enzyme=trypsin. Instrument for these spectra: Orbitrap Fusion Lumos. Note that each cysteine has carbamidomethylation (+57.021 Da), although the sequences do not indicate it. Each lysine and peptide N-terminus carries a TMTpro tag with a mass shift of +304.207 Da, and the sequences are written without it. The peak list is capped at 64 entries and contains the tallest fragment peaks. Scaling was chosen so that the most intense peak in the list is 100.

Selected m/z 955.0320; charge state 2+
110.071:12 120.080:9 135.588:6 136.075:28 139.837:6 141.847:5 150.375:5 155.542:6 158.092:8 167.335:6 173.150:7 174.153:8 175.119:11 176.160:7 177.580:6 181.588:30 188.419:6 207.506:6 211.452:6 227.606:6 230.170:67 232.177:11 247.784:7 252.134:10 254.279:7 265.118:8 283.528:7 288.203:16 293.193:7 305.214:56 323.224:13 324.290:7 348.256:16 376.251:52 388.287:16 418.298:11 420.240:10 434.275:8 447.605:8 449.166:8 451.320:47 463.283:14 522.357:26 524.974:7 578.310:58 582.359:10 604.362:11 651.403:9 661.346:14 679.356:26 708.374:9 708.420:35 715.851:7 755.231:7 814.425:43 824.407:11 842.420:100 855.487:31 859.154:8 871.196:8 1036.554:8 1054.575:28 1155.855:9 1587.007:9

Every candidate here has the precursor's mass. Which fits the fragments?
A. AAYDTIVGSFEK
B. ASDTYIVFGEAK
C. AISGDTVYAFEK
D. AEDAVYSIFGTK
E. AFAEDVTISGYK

Candidate B: ASDTYIVFGEAK.

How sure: confident, 99%
Ions assigned: [(842.420, "b(5)"), (578.310, "b(3)"), (305.214, "intact tag"), (376.251, "b(1)"), (451.320, "y(1)"), (814.425, "a(5)"), (708.420, "y(4)"), (855.487, "y(5)"), (1054.575, "b(7)"), (136.075, "immonium Y"), (522.357, "y(2)"), (679.356, "b(4)"), (348.256, "a(1)"), (661.346, "b(4)-H2O"), (463.283, "b(2)"), (824.407, "b(5)-H2O"), (120.080, "immonium F"), (651.403, "y(3)"), (1036.554, "b(7)-H2O"), (265.118, "internal TY")]